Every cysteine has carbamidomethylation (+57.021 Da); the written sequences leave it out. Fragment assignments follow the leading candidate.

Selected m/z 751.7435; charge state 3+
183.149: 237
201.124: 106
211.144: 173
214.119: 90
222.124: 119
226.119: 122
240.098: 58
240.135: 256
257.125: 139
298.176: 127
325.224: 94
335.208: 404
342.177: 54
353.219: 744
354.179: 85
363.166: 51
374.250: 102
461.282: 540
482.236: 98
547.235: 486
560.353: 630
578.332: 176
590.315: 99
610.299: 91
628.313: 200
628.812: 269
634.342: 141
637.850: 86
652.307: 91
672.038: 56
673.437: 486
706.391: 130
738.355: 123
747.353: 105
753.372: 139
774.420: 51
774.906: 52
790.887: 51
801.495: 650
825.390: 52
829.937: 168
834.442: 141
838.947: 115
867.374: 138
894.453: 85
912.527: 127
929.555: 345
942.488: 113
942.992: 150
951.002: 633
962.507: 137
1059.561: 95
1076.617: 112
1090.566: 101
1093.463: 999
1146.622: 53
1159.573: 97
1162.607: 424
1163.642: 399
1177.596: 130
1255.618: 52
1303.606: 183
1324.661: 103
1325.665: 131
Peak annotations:
y3 +ARK 374.250
y4 +S 461.282
y5 +V 560.353
y6 +L 673.437
y7 +Q 801.495
y8 +Q 929.555
y9 +F 1076.617
y10 +S 1163.642
y13++ +QQQ 774.420
y16++ +PQQ 951.002
y16+++ 634.342
y17+++ +L 672.038
b2 +(-17.03)-QK 240.135
b3 +L 353.219
b5 +PQ 578.332
b6 +Q 706.391
b7 +Q 834.442
b8 +Q 962.507
b9 +Q 1090.566
b10 +S 1177.596
b11 +F 1324.661
b13++ +QQ 790.887
y8-NH3 912.527
y10-NH3 1146.622
y11-NH3++ 637.850
y14-NH3++ 829.937
y16-NH3++ 942.488
b2-H2O 222.124
b3-H2O 335.208
b10-H2O 1159.573
a3 325.224
LP-CO internal 183.149
LP internal 211.144
PQ internal 226.119
QQ internal 257.125
PQQ internal 354.179
QSF internal 363.166
PQQQ internal 482.236
PQQQQ internal 610.299
PQQQQQ internal 738.355
y16-NH3++ iso1 942.992
b11 iso1 1325.665
Call: (-17.03)-QKLPQQQQQSFQQLVSARK (prob. 99%)
Chemical formula: C98H161N31O30; Calculated mass: 2252.2026 Da; Share of listed intensity explained: 69%; Precursor neutral mass: 2252.209 Da

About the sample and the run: The sample is from Homo sapiens. Conditions of this sample: strain: U2OS; treatment: hydroxyurea; time: 2 h; extract: His10-SUMO-2 conjugate purification (denaturing). The protease here was trypsin. MS2 fragmentation method: HCD.